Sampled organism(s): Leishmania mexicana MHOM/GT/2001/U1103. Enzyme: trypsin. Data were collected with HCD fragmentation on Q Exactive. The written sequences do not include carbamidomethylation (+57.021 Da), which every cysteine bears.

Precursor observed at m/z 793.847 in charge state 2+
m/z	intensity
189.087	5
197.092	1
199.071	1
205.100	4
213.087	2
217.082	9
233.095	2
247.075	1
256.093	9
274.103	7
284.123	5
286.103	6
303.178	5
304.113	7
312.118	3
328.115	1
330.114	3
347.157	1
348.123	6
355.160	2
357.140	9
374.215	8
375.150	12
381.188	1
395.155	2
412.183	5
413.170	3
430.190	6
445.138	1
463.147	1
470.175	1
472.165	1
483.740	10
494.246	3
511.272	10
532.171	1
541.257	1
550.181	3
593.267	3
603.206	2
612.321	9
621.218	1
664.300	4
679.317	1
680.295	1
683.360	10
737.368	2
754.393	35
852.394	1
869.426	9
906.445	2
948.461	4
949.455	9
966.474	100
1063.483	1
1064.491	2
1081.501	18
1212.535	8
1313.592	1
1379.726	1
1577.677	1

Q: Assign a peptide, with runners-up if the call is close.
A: ASDTMDPDAATHAQR (prob. 0.99)

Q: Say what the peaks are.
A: 303.178 [y2], 374.215 [y3], 511.272 [y4], 612.321 [y5], 683.360 [y6], 754.393 [y7], 869.426 [y8], 966.474 [y9], 483.740 [y9++], 1081.501 [y10], 541.257 [y10++], 1212.535 [y11], 1313.592 [y12], 274.103 [b3], 375.150 [b4], 621.218 [b6], 494.246 [y4-NH3], 737.368 [y7-NH3], 852.394 [y8-NH3], 948.461 [y9-H2O], 949.455 [y9-NH3], 1063.483 [y10-H2O], 256.093 [b3-H2O], 357.140 [b4-H2O], 603.206 [b6-H2O], 347.157 [a4], 189.087 [internal-DT-CO], 199.071 [internal-DT-H2O], 205.100 [internal-TM-CO], 213.087 [internal-DP], 217.082 [internal-DT], 233.095 [internal-TM], 247.075 [internal-MD], 284.123 [internal-PDA], 286.103 [internal-SDT-H2O], 304.113 [internal-SDT], 328.115 [internal-DPD], 330.114 [internal-DTM-H2O], 348.123 [internal-DTM], 355.160 [internal-PDAA], 381.188 [internal-AATH], 463.147 [internal-DTMD], 593.267 [internal-PDAATH]

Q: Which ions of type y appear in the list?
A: y2, y3, y4, y5, y6, y7, y8, y9, y10, y11 and y12.

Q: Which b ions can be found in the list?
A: b3, b4 and b6.